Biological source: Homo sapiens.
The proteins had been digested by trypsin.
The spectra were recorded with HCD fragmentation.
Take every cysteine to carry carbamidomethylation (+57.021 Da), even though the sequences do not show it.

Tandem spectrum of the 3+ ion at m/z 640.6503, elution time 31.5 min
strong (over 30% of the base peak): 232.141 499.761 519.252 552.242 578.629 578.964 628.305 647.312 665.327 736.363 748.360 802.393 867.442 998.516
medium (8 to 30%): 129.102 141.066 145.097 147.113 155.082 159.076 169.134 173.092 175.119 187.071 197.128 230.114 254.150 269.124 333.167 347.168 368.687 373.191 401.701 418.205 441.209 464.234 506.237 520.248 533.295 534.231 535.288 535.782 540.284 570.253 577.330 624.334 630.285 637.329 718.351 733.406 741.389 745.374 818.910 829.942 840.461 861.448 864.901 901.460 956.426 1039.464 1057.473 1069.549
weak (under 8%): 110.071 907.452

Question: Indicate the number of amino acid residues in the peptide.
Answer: It contains 20 residues.

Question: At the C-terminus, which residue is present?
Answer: K (lysine).

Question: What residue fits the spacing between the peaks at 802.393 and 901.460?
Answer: The gap is 99.067, which matches valine (V), residue mass 99.068.

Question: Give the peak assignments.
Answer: y1 +K = 147.113; y4 +EKE = 533.295; y6 +PD = 745.374; y6^2 = 373.191; y7 +G = 802.393; y7^2 = 401.701; y8 +V = 901.460; y9 +P = 998.516; y9^2 = 499.761; y10 +A = 1069.549; y17^2 = 818.910; y18^2 +P = 867.442; y18^3 = 578.629; b2 +GE = 187.071; b7 = 552.242; y1-H2O = 129.102; b7-H2O = 534.231; a2 = 159.076; internal PVG = 254.150; internal PGGG = 269.124; y18^3 isotope = 578.964

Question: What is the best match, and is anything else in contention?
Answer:
#1 GEPGGGPGELAPVGPDEKEK | very strong